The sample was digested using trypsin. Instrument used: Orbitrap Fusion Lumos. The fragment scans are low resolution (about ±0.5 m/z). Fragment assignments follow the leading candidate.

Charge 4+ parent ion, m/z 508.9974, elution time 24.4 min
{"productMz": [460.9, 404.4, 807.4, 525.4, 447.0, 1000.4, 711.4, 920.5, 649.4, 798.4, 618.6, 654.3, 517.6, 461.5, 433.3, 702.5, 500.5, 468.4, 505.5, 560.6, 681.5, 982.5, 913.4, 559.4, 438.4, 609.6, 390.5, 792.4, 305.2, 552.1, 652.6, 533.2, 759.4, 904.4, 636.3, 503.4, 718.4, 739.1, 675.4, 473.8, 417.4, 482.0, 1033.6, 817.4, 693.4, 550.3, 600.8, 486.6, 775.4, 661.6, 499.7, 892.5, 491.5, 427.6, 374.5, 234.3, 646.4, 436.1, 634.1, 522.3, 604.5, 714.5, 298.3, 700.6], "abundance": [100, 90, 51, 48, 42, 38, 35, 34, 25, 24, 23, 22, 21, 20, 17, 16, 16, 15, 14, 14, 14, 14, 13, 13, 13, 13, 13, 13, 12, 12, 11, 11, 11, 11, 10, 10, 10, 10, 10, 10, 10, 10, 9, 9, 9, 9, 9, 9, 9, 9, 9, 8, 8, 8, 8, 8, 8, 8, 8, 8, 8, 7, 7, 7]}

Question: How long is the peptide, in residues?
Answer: 19 amino acid residues.

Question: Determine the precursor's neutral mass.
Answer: Applying (m/z − 1.00728) × 4 yields 2031.960 Da.

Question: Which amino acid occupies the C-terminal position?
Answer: Lysine, symbol K.

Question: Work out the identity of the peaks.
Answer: 234.3 -> y2, 305.2 -> y3, 468.4 -> y4, 525.4 -> y5, 654.3 -> y6, 711.4 -> y7, 798.4 -> y8, 913.4 -> y9, 1000.4 -> y10, 522.3 -> b4, 636.3 -> b5, 693.4 -> b6, 807.4 -> b7, 404.4 -> b7^2, 920.5 -> b8, 1033.6 -> b9, 517.6 -> b9^2, 618.6 -> b11^2, 675.4 -> b6-18, 681.5 -> b13-18^2, 892.5 -> a8, 460.9 -> b8^2 or b13^3

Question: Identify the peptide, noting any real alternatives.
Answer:
* LRHDNGNIISDSGEGYASK (99%)

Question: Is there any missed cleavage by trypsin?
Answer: 1 altogether: after R2.